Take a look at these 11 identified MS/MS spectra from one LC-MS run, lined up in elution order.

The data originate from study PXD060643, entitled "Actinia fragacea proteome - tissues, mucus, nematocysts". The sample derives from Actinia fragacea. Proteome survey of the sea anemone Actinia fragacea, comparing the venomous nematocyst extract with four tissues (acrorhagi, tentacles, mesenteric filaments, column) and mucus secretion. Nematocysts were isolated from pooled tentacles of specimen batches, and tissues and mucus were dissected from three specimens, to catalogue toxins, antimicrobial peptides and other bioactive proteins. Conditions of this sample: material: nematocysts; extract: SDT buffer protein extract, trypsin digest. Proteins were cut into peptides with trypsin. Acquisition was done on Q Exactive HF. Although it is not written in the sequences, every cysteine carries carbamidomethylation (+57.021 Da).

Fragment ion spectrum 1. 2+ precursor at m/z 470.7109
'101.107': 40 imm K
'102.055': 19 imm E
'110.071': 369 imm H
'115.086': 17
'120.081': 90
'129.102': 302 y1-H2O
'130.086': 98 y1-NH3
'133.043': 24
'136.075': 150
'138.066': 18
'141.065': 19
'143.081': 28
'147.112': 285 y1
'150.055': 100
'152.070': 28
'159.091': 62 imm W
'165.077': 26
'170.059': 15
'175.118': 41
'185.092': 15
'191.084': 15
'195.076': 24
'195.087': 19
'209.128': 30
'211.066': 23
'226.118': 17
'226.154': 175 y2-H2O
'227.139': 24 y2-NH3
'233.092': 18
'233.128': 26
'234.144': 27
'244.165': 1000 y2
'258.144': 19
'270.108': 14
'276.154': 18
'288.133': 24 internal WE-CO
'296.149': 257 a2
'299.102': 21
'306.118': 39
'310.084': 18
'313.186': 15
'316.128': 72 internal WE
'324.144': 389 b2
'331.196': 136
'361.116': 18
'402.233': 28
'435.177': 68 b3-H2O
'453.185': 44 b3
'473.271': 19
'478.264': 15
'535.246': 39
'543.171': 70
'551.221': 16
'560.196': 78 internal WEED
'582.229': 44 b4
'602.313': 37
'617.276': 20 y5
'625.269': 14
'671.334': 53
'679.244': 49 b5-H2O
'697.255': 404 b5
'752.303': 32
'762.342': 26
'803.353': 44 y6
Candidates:
#1 HWEEDPK [0.99]
Precursor error: -1.5 ppm; Protein: Uncharacterized protein LOC116308967 (LOC116308967, A0A6P8J5F5); Location: 54-60; Neutral mass: 939.407 Da; Residues the ladder does not order: none

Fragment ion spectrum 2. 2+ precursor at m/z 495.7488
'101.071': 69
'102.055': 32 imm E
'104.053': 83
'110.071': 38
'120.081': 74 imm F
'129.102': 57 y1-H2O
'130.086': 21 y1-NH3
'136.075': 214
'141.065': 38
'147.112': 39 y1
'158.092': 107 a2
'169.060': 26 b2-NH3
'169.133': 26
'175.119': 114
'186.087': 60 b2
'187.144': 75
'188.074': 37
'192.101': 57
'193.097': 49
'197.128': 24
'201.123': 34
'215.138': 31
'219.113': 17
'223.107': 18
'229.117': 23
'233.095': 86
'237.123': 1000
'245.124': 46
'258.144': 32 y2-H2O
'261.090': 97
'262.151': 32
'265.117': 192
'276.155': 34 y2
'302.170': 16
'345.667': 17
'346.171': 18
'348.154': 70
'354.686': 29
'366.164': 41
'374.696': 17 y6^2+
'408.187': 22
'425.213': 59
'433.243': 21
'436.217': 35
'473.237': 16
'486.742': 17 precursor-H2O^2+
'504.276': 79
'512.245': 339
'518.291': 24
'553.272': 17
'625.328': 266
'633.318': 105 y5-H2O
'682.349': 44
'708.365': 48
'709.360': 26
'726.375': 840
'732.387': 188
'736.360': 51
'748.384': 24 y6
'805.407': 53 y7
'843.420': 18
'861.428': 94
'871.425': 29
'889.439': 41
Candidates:
#1 NAGPFLDEK [0.90]
Precursor error: +1.2 ppm; Protein: Unconventional myosin-XVIIIa-like (LOC116286766, A0A6P8H9N8); Location: 1244-1252; Neutral mass: 989.483 Da; Residues the ladder does not order: N1-A2, P4-D7

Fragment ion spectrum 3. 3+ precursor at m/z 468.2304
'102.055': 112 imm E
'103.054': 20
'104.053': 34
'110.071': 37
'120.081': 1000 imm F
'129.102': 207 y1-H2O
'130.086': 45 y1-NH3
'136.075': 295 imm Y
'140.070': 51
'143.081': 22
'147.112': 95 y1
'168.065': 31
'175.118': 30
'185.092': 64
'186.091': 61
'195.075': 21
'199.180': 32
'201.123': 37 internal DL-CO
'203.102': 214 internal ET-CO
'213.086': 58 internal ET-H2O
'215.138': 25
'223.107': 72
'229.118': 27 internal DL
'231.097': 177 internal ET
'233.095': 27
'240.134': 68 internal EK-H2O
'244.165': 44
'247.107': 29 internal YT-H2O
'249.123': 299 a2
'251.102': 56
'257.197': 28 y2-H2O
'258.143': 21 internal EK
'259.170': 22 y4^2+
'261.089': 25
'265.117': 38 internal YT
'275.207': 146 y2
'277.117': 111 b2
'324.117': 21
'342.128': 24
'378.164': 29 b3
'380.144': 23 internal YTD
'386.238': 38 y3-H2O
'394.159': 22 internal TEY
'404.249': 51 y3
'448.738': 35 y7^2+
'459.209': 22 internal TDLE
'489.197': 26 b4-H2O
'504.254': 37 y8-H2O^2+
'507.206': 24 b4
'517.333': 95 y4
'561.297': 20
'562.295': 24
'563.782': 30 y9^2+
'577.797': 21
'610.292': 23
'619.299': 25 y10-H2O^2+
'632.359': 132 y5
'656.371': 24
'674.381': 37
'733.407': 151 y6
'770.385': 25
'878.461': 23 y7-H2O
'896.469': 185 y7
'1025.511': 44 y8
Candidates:
#1 FETEYTDLEKK [0.99]
Precursor error: +2.1 ppm; Protein: Myosin-10-like (LOC116307794, A0A6P8J216); Location: 859-869; Neutral mass: 1401.669 Da; Residues the ladder does not order: F1-E2

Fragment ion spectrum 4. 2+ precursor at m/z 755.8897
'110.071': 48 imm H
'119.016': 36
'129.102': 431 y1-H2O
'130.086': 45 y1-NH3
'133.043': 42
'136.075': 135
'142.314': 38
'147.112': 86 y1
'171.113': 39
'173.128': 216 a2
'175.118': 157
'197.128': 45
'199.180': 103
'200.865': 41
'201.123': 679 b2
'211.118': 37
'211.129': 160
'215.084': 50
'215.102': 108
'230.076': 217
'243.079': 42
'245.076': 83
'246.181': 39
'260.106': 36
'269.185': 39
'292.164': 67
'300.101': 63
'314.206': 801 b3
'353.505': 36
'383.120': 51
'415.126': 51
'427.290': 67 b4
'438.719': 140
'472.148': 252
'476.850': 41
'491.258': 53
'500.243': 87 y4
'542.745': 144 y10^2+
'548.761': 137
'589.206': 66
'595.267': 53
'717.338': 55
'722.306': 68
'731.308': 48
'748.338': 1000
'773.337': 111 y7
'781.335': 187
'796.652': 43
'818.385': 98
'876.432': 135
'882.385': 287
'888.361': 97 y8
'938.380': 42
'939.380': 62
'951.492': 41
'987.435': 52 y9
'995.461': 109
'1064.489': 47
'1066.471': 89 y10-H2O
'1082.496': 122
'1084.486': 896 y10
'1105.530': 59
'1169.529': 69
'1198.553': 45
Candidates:
#1 TVLIPVDGSEHSEK [0.99]
Precursor error: -1.7 ppm; Protein: Uncharacterized protein LOC116296727 isoform X1 (LOC116296727, A0A6P8HZE4); Location: 5-18; Neutral mass: 1509.765 Da; Residues the ladder does not order: T1-V2, G8-E10, H11-E13
Likely interfering peptide: VDESSLTGESDM[+15.9949]VK, charge 2, m/z 756.84; its peaks: 215.102 b2, 246.181 y2, 781.335 y7, 882.385 y8, 995.461 y9, 1082.496 y10, 1169.529 y11

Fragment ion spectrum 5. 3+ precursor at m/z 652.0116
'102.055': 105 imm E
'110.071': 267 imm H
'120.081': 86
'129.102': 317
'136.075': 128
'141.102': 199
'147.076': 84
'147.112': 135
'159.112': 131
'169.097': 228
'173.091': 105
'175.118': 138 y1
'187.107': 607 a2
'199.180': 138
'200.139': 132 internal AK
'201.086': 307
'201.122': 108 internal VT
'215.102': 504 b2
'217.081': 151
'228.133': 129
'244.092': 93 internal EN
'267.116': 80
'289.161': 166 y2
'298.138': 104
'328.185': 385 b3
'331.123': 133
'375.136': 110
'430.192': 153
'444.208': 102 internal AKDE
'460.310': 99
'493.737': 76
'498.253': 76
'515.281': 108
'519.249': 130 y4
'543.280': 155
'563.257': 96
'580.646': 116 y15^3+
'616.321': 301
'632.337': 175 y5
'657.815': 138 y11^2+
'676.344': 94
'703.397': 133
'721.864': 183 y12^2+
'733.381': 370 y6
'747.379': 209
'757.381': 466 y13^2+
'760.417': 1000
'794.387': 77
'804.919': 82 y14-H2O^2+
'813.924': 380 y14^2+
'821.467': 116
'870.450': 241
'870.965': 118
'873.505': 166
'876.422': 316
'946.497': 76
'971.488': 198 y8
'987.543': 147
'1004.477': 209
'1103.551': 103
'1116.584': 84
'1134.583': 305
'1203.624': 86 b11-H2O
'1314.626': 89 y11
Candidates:
#1 DVIIAKDEVTHTLTENR [0.99]
Precursor error: -1.9 ppm; Protein: non-specific serine/threonine protein kinase (LOC116299811, A0A6P8IEL8); Location: 168-184; Neutral mass: 1953.013 Da; Residues the ladder does not order: D1-V2, D7-V9, T10-H11, T14-E15

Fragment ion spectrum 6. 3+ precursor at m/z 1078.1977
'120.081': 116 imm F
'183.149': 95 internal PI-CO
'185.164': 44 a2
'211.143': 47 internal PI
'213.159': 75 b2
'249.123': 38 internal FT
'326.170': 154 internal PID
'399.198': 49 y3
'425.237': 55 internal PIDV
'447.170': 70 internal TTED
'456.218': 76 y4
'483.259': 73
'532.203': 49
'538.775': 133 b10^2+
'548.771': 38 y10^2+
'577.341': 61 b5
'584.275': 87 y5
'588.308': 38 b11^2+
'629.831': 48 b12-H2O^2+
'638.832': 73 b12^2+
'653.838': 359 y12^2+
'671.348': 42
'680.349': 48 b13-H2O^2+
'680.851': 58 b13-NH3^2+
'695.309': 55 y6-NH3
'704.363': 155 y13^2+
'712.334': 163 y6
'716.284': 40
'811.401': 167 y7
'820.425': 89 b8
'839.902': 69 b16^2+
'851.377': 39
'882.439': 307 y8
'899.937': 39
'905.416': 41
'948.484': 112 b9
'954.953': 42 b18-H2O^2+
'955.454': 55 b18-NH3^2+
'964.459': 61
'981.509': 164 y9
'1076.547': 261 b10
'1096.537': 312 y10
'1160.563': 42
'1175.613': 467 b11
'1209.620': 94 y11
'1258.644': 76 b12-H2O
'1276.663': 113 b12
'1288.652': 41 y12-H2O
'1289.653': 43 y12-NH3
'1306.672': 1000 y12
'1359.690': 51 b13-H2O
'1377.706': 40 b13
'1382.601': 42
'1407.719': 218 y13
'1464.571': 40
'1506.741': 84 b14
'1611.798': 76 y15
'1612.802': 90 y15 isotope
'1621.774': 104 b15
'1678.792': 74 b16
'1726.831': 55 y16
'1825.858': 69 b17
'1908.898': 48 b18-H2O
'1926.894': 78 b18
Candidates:
#1 VLLNHGGEQQVTTEDGFTPIDVAVQQGHDK [0.99]
Precursor error: -2.6 ppm; Neutral mass: 3231.571 Da; Residues the ladder does not order: V1-L2, L3-H5, G6-E8, H28-K30

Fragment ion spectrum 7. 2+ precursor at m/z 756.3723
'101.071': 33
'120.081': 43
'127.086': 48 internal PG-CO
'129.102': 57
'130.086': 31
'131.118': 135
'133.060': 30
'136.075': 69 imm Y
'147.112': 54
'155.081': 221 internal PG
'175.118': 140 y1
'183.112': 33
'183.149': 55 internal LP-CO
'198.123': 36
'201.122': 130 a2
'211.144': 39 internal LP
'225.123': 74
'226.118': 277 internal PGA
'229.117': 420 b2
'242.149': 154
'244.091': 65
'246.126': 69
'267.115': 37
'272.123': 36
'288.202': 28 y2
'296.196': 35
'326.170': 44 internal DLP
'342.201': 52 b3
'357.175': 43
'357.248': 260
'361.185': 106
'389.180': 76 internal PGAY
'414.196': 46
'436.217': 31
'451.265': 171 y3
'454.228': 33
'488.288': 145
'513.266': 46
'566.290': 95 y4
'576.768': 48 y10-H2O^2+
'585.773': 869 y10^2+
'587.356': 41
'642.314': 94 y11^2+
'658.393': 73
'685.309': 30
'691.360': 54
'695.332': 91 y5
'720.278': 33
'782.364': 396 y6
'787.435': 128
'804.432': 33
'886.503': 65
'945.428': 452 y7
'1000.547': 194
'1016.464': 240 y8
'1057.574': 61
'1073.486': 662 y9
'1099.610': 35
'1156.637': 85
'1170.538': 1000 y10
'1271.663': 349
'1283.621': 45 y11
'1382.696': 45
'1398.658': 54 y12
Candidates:
#1 IDLPGAYSEDYIR [0.99]
Precursor error: -0.2 ppm; Protein: small monomeric GTPase (LOC116296780, A0A6P8HWE6); Location: 131-143; Neutral mass: 1510.730 Da; Residues the ladder does not order: none
Likely interfering peptide: IQDGVNVEAVMPLK, charge 2, m/z 756.91; its peaks: 147.112 y1, 242.149 b2, 357.175 b3, 357.248 y3, 414.196 b4, 488.288 y4, 513.266 b5, 587.356 y5, 658.393 y6, 787.435 y7, 886.503 y8, 1000.547 y9, 1099.610 y10, 1156.637 y11, 1271.663 y12

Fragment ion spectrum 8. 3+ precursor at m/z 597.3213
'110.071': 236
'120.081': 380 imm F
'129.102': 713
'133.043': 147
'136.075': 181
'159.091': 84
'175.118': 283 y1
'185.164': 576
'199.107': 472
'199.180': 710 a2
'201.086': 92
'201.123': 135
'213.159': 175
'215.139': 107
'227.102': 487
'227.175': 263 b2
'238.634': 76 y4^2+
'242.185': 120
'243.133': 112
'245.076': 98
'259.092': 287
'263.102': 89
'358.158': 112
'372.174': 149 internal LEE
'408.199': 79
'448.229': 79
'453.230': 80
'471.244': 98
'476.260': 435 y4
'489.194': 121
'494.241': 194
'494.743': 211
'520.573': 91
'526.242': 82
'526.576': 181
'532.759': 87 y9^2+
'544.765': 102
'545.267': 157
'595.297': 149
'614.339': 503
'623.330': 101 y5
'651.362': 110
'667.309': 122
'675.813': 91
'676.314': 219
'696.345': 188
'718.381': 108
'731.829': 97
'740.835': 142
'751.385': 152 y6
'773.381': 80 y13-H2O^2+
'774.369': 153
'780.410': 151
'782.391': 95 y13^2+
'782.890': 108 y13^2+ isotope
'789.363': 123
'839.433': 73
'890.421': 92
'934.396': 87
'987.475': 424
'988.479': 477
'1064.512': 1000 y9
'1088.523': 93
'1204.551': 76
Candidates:
#1 LLEEIKPTDQFPGFR [0.90]
Precursor error: +0.6 ppm; Protein: Alpha-aminoadipic semialdehyde synthase, mitochondrial-like (LOC116286530, A0A6P8GZJ6); Location: 700-714; Neutral mass: 1788.942 Da; Residues the ladder does not order: E3-K6, P7-D9, P12-F14
Likely interfering peptide: VIPEFDTPGHTFSWR, charge 3, m/z 596.96; its peaks: 213.159 b2, 448.229 y3, 595.297 y4, 696.345 y5, 890.421 y7, 987.475 y8, 1088.523 y9

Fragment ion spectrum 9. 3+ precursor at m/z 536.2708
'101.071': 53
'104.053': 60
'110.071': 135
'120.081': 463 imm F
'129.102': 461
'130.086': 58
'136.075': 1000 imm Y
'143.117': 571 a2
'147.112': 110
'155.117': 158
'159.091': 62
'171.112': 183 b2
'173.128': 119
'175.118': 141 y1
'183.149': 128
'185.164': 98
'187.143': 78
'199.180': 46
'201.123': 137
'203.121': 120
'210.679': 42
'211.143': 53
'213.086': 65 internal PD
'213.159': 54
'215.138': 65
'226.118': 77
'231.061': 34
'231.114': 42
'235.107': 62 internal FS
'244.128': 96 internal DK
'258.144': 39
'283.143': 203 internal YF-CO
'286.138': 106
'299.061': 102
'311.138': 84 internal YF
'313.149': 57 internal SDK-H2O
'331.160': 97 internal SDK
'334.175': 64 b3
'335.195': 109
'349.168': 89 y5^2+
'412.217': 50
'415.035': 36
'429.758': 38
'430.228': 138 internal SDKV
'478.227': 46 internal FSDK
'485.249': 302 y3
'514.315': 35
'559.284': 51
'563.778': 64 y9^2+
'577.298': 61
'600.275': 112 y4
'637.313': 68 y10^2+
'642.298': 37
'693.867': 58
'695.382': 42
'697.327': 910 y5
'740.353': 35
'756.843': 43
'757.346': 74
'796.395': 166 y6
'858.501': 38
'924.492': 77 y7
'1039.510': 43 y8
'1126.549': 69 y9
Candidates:
#1 GLYFSDKVPDFYR [0.99]
Precursor error: +4.9 ppm; Protein: Uncharacterized protein LOC116302014 (LOC116302014, A0A6P8IJH7); Location: 43-55; Neutral mass: 1605.791 Da; Residues the ladder does not order: G1-L2, F11-Y12

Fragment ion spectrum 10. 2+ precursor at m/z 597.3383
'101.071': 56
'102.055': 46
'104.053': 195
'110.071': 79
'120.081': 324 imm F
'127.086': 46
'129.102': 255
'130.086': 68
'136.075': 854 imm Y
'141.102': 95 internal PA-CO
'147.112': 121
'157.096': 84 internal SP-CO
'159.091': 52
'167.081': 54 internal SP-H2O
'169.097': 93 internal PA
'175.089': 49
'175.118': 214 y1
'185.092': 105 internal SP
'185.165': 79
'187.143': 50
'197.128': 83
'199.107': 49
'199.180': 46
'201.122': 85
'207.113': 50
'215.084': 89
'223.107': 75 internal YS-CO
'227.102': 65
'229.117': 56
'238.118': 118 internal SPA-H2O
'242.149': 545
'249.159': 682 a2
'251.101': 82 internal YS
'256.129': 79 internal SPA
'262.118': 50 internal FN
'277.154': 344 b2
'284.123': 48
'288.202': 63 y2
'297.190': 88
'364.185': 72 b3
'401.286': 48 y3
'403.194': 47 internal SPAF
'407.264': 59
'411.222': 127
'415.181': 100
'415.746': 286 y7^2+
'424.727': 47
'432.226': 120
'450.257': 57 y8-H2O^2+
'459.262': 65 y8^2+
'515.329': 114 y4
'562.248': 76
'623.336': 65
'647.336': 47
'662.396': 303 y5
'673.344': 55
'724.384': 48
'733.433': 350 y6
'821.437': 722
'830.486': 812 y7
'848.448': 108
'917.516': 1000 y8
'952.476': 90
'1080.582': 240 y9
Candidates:
#1 IYSPAFNLIR [0.99]
Precursor error: +1.3 ppm; Protein: Cytochrome P450 3A1-like (LOC116296667, A0A6P8HYV5); Location: 357-366; Neutral mass: 1192.662 Da; Residues the ladder does not order: none

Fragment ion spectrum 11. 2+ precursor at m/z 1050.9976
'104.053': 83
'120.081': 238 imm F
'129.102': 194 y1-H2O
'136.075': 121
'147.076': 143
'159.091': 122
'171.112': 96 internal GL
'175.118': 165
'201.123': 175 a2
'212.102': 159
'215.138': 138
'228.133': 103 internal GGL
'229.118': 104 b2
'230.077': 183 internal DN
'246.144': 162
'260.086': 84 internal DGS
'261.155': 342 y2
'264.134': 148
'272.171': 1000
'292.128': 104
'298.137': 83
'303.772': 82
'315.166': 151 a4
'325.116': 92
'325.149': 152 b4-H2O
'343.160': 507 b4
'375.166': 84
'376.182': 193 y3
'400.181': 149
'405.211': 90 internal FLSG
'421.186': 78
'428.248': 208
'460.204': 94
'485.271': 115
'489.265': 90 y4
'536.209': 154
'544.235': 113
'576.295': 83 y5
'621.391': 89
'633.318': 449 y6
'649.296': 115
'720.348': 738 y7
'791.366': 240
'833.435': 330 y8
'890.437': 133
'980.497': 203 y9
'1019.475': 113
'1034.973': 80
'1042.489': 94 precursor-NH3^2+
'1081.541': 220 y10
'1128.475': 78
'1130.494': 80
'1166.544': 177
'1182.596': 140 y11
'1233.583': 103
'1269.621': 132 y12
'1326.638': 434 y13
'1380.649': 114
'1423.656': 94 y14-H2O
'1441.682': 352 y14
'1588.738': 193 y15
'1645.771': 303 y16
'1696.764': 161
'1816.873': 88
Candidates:
#1 IDGGLGFDGSTTFLSGSLDNK [0.90]
Precursor error: -9.7 ppm; Protein: Uncharacterized protein LOC116292758 (LOC116292758, A0A6P8HTF7); Location: 1550-1570; Neutral mass: 2099.981 Da; Residues the ladder does not order: I1-D2, N20-K21